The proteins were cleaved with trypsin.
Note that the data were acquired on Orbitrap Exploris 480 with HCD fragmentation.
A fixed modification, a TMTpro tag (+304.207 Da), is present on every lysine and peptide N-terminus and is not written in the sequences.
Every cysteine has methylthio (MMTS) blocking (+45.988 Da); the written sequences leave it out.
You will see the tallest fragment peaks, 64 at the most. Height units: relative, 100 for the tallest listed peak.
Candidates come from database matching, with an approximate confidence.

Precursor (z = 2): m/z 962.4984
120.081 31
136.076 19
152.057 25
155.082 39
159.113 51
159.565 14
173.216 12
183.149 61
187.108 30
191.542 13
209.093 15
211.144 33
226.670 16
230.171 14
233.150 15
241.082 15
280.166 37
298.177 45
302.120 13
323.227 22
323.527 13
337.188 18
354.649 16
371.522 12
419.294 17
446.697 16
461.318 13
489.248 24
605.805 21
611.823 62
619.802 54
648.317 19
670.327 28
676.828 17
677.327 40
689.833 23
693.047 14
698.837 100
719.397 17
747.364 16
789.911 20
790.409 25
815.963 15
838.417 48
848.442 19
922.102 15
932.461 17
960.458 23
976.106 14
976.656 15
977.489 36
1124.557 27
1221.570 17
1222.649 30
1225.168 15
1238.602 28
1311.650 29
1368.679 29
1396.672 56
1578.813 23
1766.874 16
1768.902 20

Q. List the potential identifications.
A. REEEEFNTGPLSVL
Certainty: 99%
Not ruled out: none

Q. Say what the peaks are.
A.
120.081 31 imm F
136.076 19 none
152.057 25 none
155.082 39 none
159.113 51 none
159.565 14 none
173.216 12 none
183.149 61 none
187.108 30 none
191.542 13 none
209.093 15 none
211.144 33 none
226.670 16 none
230.171 14 none
233.150 15 none
241.082 15 none
280.166 37 internal PLS-H2O
298.177 45 internal PLS
302.120 13 none
323.227 22 none
323.527 13 none
337.188 18 none
354.649 16 none
371.522 12 none
419.294 17 none
446.697 16 none
461.318 13 b1
489.248 24 none
605.805 21 none
611.823 62 none
619.802 54 b7++
648.317 19 none
670.327 28 b8++
676.828 17 none
677.327 40 none
689.833 23 b9-H2O++
693.047 14 none
698.837 100 b9++
719.397 17 b3
747.364 16 b10++
789.911 20 none
790.409 25 none
815.963 15 none
838.417 48 b12-H2O++
848.442 19 b4
922.102 15 none
932.461 17 none
960.458 23 b5-NH3
976.106 14 none
976.656 15 none
977.489 36 b5
1124.557 27 b6
1221.570 17 b7-NH3
1222.649 30 none
1225.168 15 none
1238.602 28 b7
1311.650 29 none
1368.679 29 a9
1396.672 56 b9
1578.813 23 none
1766.874 16 none
1768.902 20 none